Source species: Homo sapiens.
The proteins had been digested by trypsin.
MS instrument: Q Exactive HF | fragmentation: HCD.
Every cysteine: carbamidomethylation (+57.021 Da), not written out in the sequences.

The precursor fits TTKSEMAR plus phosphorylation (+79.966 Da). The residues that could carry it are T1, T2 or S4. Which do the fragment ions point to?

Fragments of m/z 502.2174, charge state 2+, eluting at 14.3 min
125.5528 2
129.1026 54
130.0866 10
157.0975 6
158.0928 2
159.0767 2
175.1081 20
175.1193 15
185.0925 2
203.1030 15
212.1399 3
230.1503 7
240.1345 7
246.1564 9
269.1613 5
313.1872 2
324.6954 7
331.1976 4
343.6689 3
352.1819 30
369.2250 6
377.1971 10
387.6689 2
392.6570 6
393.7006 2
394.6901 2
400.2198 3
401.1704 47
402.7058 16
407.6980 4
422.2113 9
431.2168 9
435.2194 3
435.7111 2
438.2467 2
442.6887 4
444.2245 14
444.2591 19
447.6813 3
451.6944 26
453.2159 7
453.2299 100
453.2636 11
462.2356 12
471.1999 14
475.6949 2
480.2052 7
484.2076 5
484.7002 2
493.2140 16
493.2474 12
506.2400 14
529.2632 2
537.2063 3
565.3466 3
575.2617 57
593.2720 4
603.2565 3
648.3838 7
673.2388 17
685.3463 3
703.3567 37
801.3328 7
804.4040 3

Compatible with b2 at 203.1030, y6++ at 401.1704 and y5 at 673.2388: S4. Not compatible: T2. The observation of y6++ at 401.1704, y7++ at 451.6944 and y5 at 673.2388 is consistent with S4 and inconsistent with T1. site: S4 | peptide: TTKS[Phospho]EMAR.

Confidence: 99%
Fragment ions: 453.2299 is precursor-H3PO4++, 575.2617 is y5-H3PO4, 401.1704 is y6++, 703.3567 is y6-H3PO4, 352.1819 is y6-H3PO4++, 451.6944 is y7++, 175.1081 is a2, 673.2388 is y5, 493.2140 is precursor-H2O++, 402.7058 is y7-H3PO4++, 175.1193 is y1, 203.1030 is b2, 506.2400 is y4, 377.1971 is y3, 246.1564 is y2, 230.1503 is internal-TK, 801.3328 is y6, 392.6570 is y6-NH3++, 442.6887 is y7-H2O++, 331.1976 is b3, 400.2198 is b4-H3PO4, 804.4040 is y7-H3PO4, 212.1399 is internal-TK-H2O, 313.1872 is b3-H2O, 529.2632 is b5-H3PO4, 158.0928 is y1-NH3, 185.0925 is b2-H2O